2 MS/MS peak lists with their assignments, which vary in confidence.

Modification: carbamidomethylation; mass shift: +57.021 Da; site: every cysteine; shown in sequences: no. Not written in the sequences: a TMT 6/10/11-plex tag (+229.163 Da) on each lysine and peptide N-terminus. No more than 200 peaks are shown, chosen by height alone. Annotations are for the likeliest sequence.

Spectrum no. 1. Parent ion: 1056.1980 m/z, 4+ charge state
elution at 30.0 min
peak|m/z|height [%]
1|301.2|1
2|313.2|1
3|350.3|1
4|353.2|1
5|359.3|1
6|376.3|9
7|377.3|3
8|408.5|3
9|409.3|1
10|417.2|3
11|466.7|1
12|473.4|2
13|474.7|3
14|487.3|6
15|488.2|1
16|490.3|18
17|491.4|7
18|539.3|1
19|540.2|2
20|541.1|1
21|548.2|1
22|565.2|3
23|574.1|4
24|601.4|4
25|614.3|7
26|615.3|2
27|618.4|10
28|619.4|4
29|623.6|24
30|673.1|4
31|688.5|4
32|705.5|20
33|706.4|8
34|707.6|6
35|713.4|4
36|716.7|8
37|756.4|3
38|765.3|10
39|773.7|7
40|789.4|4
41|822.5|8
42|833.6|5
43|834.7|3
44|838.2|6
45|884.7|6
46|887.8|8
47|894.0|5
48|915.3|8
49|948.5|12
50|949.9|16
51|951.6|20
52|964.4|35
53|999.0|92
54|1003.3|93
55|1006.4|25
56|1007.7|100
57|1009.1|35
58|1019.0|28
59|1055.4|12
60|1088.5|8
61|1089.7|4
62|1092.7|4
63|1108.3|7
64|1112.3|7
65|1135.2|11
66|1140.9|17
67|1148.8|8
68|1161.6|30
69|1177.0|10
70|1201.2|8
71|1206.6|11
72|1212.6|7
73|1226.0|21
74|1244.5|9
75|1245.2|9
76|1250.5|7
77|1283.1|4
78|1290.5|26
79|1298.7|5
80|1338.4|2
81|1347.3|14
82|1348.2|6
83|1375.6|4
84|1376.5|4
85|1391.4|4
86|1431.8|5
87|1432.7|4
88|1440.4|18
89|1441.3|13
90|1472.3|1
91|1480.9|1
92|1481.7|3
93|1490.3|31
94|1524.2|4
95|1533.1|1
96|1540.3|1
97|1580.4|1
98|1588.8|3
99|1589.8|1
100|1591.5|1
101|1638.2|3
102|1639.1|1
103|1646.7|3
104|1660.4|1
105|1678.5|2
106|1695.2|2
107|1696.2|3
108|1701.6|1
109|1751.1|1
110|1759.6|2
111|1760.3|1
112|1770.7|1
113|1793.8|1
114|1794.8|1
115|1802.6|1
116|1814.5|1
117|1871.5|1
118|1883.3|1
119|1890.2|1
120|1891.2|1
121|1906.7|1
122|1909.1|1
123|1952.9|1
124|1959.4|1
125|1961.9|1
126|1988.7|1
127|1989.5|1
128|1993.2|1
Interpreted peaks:
* 964.4 = b12^2
* 1290.5 = b17^2
* 623.6 = y9-98^2
* 705.5 = y4
* 951.6 = y14^2
* 490.3 = y2
* 1440.4 = b20^2
* 1347.3 = b18^2
* 948.5 = y6
* 618.4 = y3
* 1177.0 = b16-98^2
* 765.3 = y11^2
* 376.3 = y1
* 1244.5 = y8
* 1148.8 = y17^2
* 915.3 = b12-98^2
* 1088.5 = b7
* 822.5 = y12^2
* 706.4 = y4 M+1
* 1112.3 = b15-98^2
* 491.4 = y2 M+1
* 487.3 = b2
* 838.2 = y13-98^2
* 833.6 = y5
* 1431.8 = y11-98
* 1375.6 = b19^2
* 601.4 = y3-17
* 713.4 = b4
* 1432.7 = y11-98 M+1
* 1524.2 = b22-98^2
* 619.4 = y3 M+1
* 834.7 = y5 M+1
* 417.2 = y5^2
* 474.7 = y6^2
* 377.3 = y1 M+1
* 1588.8 = b23-98^2
* 488.2 = b2 M+1
Rank 1: EQPEMEDANS[Phospho]EKS[Phospho]INEENGEVS[Phospho]EDQSQNK
Chance of being right: 0.80

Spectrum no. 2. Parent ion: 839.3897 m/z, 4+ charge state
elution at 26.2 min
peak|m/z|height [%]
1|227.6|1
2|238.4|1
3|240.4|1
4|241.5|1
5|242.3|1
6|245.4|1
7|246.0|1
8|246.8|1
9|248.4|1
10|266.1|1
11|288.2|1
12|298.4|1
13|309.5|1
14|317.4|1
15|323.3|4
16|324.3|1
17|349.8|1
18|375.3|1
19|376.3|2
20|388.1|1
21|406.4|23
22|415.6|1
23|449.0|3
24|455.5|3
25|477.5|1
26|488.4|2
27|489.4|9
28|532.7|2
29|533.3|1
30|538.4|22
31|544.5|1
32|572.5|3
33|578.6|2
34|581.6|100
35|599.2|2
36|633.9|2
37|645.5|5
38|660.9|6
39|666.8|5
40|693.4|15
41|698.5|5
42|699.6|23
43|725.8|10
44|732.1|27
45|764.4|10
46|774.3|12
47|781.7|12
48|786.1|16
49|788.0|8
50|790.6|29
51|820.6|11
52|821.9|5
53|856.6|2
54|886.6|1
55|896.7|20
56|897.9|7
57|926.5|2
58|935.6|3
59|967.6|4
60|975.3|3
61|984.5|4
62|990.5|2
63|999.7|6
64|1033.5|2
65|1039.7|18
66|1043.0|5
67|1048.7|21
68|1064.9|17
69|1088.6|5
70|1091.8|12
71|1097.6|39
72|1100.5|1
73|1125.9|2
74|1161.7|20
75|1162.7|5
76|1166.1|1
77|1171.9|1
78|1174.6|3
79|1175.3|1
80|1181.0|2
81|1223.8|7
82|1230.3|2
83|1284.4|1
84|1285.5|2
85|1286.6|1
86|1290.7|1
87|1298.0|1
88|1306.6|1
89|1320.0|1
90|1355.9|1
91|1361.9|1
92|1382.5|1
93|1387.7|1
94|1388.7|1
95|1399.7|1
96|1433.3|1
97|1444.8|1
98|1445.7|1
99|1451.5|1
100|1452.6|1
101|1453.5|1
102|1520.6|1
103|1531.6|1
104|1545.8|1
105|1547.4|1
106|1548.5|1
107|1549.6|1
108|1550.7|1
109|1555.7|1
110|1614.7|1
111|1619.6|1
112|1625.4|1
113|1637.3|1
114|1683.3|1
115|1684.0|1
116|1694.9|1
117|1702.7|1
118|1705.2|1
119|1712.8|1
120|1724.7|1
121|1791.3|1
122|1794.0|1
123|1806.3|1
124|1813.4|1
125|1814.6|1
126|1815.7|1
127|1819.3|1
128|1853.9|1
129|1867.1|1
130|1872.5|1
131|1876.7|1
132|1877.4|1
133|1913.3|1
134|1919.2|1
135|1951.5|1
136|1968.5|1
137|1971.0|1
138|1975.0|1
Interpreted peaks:
* 581.6 = y11^2
* 1097.6 = b17^2
* 732.1 = b17^3 or b18-98^3
* 699.6 = b17-98^3
* 406.4 = b6-98^2
* 538.4 = b8-98^2
* 1048.7 = b17-98^2
* 896.7 = y8
* 1161.7 = y11
* 1064.9 = y10
* 1091.8 = y20^2
* 781.7 = y7-18
* 820.6 = b20^3
* 489.4 = b3
* 788.0 = b20-98^3
* 1223.8 = y22^2
* 698.5 = y6
* 1162.7 = y11 M+1
* 821.9 = b12^2
* 645.5 = b4
* 1088.6 = b17-18^2
* 323.3 = b4^2
* 967.6 = y9
* 449.0 = y8^2
* 1174.6 = y22-98^2
* 935.6 = b15-98^2
Rank 1: SATRPS[Phospho]PS[Phospho]PERSST[Phospho]GPEPPAPTPLLAER
Chance of being right: 0.35
Competing matches: SATRPS[Phospho]PS[Phospho]PERSS[Phospho]TGPEPPAPTPLLAER - 0.30; SATRPS[Phospho]PS[Phospho]PERS[Phospho]STGPEPPAPTPLLAER - 0.20
The fragments leave the site open.

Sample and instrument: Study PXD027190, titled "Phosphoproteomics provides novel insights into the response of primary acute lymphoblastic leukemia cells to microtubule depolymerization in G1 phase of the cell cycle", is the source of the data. The biological source of the sample is Homo sapiens. RIPA lysis, FASP trypsin/LysC digestion, TMT10-plex labelling, TiO2 and Fe-NTA phosphopeptide enrichment, basic pH RP fractionation into 18 super-fractions, nanoLC C18, Orbitrap Fusion Lumos SPS-MS3. Digestion protease: trypsin. Spectrometer: Orbitrap Fusion Lumos. Low-resolution MS/MS; allow 0.5 m/z on fragment masses.